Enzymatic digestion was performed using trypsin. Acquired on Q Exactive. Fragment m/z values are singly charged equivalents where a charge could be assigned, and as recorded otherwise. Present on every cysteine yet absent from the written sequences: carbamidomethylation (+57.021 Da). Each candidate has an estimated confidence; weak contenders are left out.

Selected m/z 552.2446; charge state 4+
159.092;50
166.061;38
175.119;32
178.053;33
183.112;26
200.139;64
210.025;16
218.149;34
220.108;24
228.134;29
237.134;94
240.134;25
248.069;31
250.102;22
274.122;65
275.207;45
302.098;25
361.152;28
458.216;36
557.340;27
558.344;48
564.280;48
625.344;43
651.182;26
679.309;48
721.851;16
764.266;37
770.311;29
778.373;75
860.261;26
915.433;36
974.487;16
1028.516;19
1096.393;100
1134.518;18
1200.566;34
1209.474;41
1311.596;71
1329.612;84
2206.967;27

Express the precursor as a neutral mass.
2204.949 Da, obtained as 4 × (m/z − 1.00728).

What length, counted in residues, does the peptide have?
Residues: 18.

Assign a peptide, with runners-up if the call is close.
ICSCNEIEGDLHVDCEKK, probability 99%

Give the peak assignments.
237.134 internal HV; 248.069 internal CS; 274.122 b2; 275.207 y2; 302.098 internal EGD; 361.152 b3; 458.216 y7++; 564.280 y4; 679.309 y5; 721.851 y12++; 764.266 b6; 778.373 y6; 915.433 y7; 1028.516 y8; 1200.566 y10; 1311.596 y11-H2O; 1329.612 y11

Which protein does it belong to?
SLIT and NTRK-like protein 1 (SLITRK1, Q96PX8), residues 28 to 45.

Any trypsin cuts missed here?
Cleavage was missed after K17, for a total of 1.

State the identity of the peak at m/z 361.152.
That peak, m/z 361.152, is b3: the first 3 residues (ICS), charge 1+.

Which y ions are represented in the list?
y2, y4, y5, y6, y7, y8, y10, y11 and y12.